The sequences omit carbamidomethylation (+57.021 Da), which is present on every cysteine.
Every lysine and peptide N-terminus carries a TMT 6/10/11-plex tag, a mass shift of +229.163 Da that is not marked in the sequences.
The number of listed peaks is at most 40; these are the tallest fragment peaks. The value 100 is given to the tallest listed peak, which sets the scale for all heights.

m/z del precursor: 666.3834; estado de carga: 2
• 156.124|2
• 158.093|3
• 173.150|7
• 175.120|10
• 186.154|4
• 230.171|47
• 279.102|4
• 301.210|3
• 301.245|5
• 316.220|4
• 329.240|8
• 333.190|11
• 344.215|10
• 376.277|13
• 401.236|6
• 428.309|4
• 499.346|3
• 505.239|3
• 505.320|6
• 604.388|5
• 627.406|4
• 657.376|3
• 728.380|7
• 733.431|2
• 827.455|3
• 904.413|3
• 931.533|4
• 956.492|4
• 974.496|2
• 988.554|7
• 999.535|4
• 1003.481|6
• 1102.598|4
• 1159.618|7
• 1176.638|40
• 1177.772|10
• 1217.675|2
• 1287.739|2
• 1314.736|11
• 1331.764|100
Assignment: NGPTEVEK
Confidence: 99%
Competing matches: nothing close
Precursor mass error: +1.8 ppm
Matched intensity: 57%
Bond coverage: 6 of 7
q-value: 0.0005
Protein's organism: Cupriavidus necator
Stretches of unproven order: P3-T4
Peak annotations:
1331.764 p
230.171 tag ion
376.277 y1
344.215 b1
988.554 y7
728.380 b5
505.320 y2
401.236 b2
604.388 y3
931.533 y6
316.220 a1
956.492 b7
827.455 b6
657.376 p-H2O++
733.431 y4

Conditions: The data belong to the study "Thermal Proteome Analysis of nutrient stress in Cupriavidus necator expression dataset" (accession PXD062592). The sample was obtained from Cupriavidus necator H16. Experimental condition: strain: H16; material: cells. Protease for the digest: trypsin. What were the spectra measured on? Q Exactive. Fragment peaks have been charge-reduced to 1+ wherever their charge could be determined.